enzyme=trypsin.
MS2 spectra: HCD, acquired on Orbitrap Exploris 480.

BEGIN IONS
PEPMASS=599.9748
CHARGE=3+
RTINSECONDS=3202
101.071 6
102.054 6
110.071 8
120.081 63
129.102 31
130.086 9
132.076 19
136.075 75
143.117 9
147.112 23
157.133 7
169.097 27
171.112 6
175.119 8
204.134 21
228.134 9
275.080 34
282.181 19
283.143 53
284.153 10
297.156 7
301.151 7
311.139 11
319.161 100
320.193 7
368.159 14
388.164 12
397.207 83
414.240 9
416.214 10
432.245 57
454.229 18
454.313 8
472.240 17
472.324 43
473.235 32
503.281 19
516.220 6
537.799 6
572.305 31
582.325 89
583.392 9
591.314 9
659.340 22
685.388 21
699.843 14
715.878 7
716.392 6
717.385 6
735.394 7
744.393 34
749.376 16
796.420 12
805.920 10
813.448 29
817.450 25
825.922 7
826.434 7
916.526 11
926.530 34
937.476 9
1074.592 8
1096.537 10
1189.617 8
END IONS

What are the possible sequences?
FYGLGADGTVGANKNSVK (very high)

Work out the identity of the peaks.
120.08 imm. F | 129.10 y1-H2O | 130.09 y1-NH3 | 136.08 imm. Y | 147.11 y1 | 228.13 internal-GLG | 283.14 a2 | 301.15 internal-NSV | 311.14 b2 | 368.16 b3 | 537.80 y11(2+) | 659.34 y14(2+) | 715.88 y15(2+) | 735.39 y16-H2O(2+) | 744.39 y16(2+) | 817.45 y8 | 825.92 y17(2+) | 916.53 y9 | 1074.59 y11 | 1189.62 y12
Likely interfering peptide: NC(cam)LQIVGPGDK [z=2] - 275.08 b2 | 319.16 y3 | 388.16 b3 | 416.21 y4 | 473.24 y5 | 516.22 b4 | 572.31 y6 | 685.39 y7 | 813.45 y8 | 926.53 y9